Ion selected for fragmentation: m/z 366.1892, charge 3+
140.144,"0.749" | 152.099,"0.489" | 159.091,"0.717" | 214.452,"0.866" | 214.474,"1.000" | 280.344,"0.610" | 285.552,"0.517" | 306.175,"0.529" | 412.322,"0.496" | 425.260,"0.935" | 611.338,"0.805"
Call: ENEIWHLR, highly likely
Calculated monoisotopic mass: 1095.5461 Da; Error: -0.3 ppm; Intensity explained: 39%; Organism: Homo sapiens; Observed mass: 1095.546 Da; Stretches of unproven order: E1-I4, H6-R8
Fragment ions:
* 159.091 = imm(W)
* 306.175 = y4 2+
* 425.260 = y3
* 611.338 = y4

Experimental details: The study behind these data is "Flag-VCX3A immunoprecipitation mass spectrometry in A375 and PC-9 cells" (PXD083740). The analysed material came from Homo sapiens. Proteins were digested with trypsin. Instrument: Q Exactive HF; fragmentation: HCD.